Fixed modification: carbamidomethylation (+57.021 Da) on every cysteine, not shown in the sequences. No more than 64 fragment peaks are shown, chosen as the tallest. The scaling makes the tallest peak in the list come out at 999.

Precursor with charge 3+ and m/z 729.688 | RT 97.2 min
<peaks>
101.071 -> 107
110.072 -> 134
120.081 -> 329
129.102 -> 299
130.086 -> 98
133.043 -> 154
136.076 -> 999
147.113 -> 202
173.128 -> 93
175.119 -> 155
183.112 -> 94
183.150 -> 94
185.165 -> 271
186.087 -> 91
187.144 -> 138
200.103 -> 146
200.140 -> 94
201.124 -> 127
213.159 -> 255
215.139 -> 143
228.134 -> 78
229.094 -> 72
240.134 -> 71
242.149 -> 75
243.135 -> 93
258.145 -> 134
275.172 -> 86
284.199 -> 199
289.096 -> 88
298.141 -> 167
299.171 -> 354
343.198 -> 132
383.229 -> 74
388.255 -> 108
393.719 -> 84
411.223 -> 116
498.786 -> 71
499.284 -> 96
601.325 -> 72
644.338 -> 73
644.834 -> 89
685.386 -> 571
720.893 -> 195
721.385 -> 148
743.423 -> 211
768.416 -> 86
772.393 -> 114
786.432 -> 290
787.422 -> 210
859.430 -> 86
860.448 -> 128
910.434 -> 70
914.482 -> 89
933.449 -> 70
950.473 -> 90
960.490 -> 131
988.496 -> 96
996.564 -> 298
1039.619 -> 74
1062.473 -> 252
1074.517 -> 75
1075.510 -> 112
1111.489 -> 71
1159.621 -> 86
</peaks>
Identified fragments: 147.11 y1; 275.17 y2; 388.26 y3; 685.39 y6; 343.20 y6^2; 786.43 y7; 393.72 y7^2; 914.48 y8; 1074.52 y9; 213.16 b2; 284.20 b3; 787.42 b9; 950.47 b10; 129.10 y1-H2O; 130.09 y1-NH3; 258.15 y2-NH3; 768.42 y7-H2O; 933.45 b10-NH3; 185.17 a2; 229.09 int. GGN; 242.15 int. IQ; 289.10 int. CQ; 298.14 int. PGE[+14.0157]; 411.22 int. PGE[+14.0157]I; 101.07 immonium Q; 120.08 immonium F; 133.04 immonium C(cam); 136.08 immonium Y
Rank 1: VLAAFGGNGYYCQTPGE[+14.0157]IQK
Match probability: 85%
Alternatives: another sequence or form [15%]
Modified residues: methylation on E17 | Intensity explained: 55% | From protein: 2-hydroxyacyl-CoA lyase 1 (DPMN_064426, A0A9D4CDK3) | Neutral mass: 2186.042 Da | Order taken from the database: V1-L2, A4-G9, P15-E17

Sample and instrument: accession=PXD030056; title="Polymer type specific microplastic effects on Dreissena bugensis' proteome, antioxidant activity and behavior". Sampled organism(s): Dreissena rostriformis bugensis. Experimental condition: material: digestive gland. The proteins had been digested by trypsin. For these measurements the instrument was Q Exactive HF-X.